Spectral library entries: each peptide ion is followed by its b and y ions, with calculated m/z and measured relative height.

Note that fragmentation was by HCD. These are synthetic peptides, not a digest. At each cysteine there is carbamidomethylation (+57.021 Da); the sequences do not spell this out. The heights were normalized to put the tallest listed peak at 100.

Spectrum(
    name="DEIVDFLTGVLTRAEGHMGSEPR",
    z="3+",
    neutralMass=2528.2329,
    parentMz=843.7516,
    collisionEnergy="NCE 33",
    data=[(175.12, 16.0, "y1"), (245.08, 98.0, "b2"), (272.17, 38.0, "y2"), (358.16, 53.0, "b3"), (435.70, 2.0, "y8^2"), (457.23, 8.0, "b4"), (545.27, 6.0, "y5"), (572.26, 6.0, "b5"), (613.79, 2.0, "y11^2"), (664.31, 5.0, "y12^2"), (676.31, 4.0, "y6"), (719.32, 4.0, "b6"), (720.85, 10.0, "y13^2"), (770.39, 8.0, "y14^2"), (798.90, 34.0, "y15^2"), (849.42, 63.0, "y16^2"), (870.39, 4.0, "y8"), (905.97, 52.0, "y17^2"), (979.50, 47.0, "y18^2"), (1037.01, 100.0, "y19^2"), (1086.55, 73.0, "y20^2"), (1143.09, 12.0, "y21^2")]
)

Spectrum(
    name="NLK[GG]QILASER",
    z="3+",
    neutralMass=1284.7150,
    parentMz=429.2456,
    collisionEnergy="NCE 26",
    data=[(175.12, 6.0, "y1"), (228.13, 7.0, "b2"), (231.62, 2.0, "y4^2"), (288.16, 3.0, "y5^2"), (299.67, 2.0, "b4^2"), (304.16, 2.0, "y2"), (356.21, 3.0, "b5^2"), (391.19, 25.0, "y3"), (462.23, 100.0, "y4"), (470.27, 5.0, "b3"), (529.80, 14.0, "y8^2"), (575.31, 44.0, "y5"), (586.34, 5.0, "y9^2"), (598.33, 11.0, "b4"), (688.40, 11.0, "y6"), (711.41, 20.0, "b5"), (816.46, 3.0, "y7"), (824.50, 1.0, "b6")]
)

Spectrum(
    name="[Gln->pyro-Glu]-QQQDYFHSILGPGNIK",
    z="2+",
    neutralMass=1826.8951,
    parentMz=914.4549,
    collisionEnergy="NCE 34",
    data=[(147.11, 31.0, "y1"), (240.10, 24.0, "b2"), (260.20, 22.0, "y2"), (368.16, 34.0, "b3"), (374.24, 11.0, "y3"), (431.26, 8.0, "y4"), (483.18, 100.0, "b4"), (518.30, 9.0, "y10^2"), (528.31, 44.0, "y5"), (585.34, 71.0, "y6"), (646.25, 27.0, "b5"), (673.37, 4.0, "y12^2"), (698.42, 33.0, "y7"), (730.88, 3.0, "y13^2"), (793.32, 4.0, "b6"), (811.50, 13.0, "y8"), (841.40, 4.0, "b15^2"), (898.54, 33.0, "y9"), (930.37, 34.0, "b7"), (1017.41, 41.0, "b8"), (1035.59, 31.0, "y10"), (1130.49, 28.0, "b9"), (1182.66, 14.0, "y11"), (1243.57, 31.0, "b10"), (1300.60, 16.0, "b11"), (1345.73, 3.0, "y12"), (1568.71, 11.0, "b14")]
)

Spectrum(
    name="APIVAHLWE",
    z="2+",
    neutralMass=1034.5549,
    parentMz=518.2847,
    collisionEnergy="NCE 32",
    data=[(148.06, 28.0, "y1"), (169.10, 98.0, "b2"), (282.18, 27.0, "b3"), (334.14, 49.0, "y2"), (381.25, 19.0, "b4"), (447.22, 10.0, "y3"), (452.29, 6.0, "b5"), (482.77, 95.0, "y8^2"), (584.28, 34.0, "y4"), (589.35, 31.0, "b6"), (655.32, 43.0, "y5"), (702.43, 35.0, "b7"), (754.39, 100.0, "y6"), (867.47, 82.0, "y7"), (964.53, 15.0, "y8")]
)

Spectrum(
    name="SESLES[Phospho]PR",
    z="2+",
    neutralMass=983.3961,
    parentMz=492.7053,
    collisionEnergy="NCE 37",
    data=[(175.12, 26.0, "y1"), (217.08, 67.0, "b2"), (272.17, 100.0, "y2"), (304.11, 14.0, "b3"), (341.15, 2.0, "y5^2"), (439.17, 9.0, "y3"), (568.21, 6.0, "y4"), (681.30, 7.0, "y5"), (768.33, 15.0, "y6")]
)

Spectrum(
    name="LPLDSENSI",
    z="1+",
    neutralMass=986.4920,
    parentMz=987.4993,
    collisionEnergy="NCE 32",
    data=[(211.14, 100.0, "b2"), (219.13, 6.0, "y2"), (324.23, 19.0, "b3"), (333.18, 9.0, "y3"), (439.26, 82.0, "b4"), (526.29, 27.0, "b5"), (549.25, 3.0, "y5"), (655.33, 34.0, "b6"), (769.37, 31.0, "b7"), (777.36, 3.0, "y7"), (856.40, 28.0, "b8"), (874.42, 46.0, "y8")]
)

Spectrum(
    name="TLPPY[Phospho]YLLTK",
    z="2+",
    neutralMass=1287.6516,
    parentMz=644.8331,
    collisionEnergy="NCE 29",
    data=[(147.11, 2.0, "y1"), (215.14, 3.0, "b2"), (248.16, 2.0, "y2"), (489.24, 4.0, "y7^2"), (537.77, 100.0, "y8^2"), (928.42, 1.0, "b7"), (977.47, 5.0, "y7"), (1074.53, 11.0, "y8")]
)

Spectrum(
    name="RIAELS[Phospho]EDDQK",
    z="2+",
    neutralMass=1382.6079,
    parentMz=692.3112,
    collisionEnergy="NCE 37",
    data=[(147.11, 100.0, "y1"), (270.19, 14.0, "b2"), (275.17, 58.0, "y2"), (341.23, 27.0, "b3"), (390.20, 30.0, "y3"), (470.27, 88.0, "b4"), (505.23, 14.0, "y4"), (583.36, 39.0, "b5")]
)

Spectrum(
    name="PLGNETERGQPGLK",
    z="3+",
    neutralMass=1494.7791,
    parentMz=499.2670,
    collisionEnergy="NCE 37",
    data=[(147.11, 80.0, "y1"), (211.14, 24.0, "b2"), (260.20, 26.0, "y2"), (268.17, 27.0, "b3"), (317.22, 12.0, "y3"), (378.23, 2.0, "y7^2"), (382.21, 4.0, "b4"), (414.27, 86.0, "y4"), (442.75, 2.0, "y8^2"), (493.27, 9.0, "y9^2"), (511.25, 3.0, "b5"), (541.76, 18.0, "b10^2"), (557.80, 10.0, "y10^2"), (590.29, 2.0, "b11^2"), (599.35, 12.0, "y6"), (614.82, 12.0, "y11^2"), (618.80, 5.0, "b12^2"), (643.33, 100.0, "y12^2"), (699.87, 63.0, "y13^2"), (755.45, 7.0, "y7"), (884.49, 5.0, "y8"), (1082.52, 7.0, "b10"), (1114.59, 7.0, "y10"), (1236.60, 6.0, "b12"), (1285.65, 6.0, "y12")]
)

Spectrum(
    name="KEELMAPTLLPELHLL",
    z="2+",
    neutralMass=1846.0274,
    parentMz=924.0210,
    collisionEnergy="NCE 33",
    data=[(132.10, 2.0, "y1"), (245.19, 9.0, "y2"), (258.14, 18.0, "b2"), (382.24, 52.0, "y3"), (387.19, 17.0, "b3"), (495.33, 15.0, "y4"), (500.27, 21.0, "b4"), (507.27, 4.0, "b9^2"), (563.81, 6.0, "b10^2"), (631.31, 30.0, "b5"), (702.35, 68.0, "b6"), (721.42, 100.0, "y6"), (799.40, 5.0, "b7"), (801.93, 45.0, "b14^2"), (834.51, 17.0, "y7"), (858.47, 18.0, "b15^2"), (900.45, 9.0, "b8"), (947.59, 5.0, "y8"), (1013.53, 25.0, "b9"), (1126.62, 51.0, "b10"), (1145.69, 76.0, "y10"), (1216.73, 30.0, "y11"), (1347.77, 13.0, "y12"), (1352.71, 10.0, "b12"), (1465.80, 20.0, "b13")]
)

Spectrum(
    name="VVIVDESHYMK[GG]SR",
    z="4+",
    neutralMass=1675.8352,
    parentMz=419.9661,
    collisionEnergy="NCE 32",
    data=[(175.12, 14.0, "y1"), (199.14, 39.0, "b2"), (262.15, 17.0, "y2"), (312.23, 3.0, "b3"), (468.23, 43.0, "y6^2"), (504.29, 33.0, "y3"), (511.75, 36.0, "y7^2"), (576.27, 21.0, "y8^2"), (633.78, 87.0, "y9^2"), (635.33, 69.0, "y4"), (683.31, 64.0, "y10^2"), (739.86, 4.0, "y11^2"), (798.39, 100.0, "y5"), (935.45, 23.0, "y6"), (1022.48, 14.0, "y7"), (1151.53, 2.0, "y8"), (1266.55, 4.0, "y9")]
)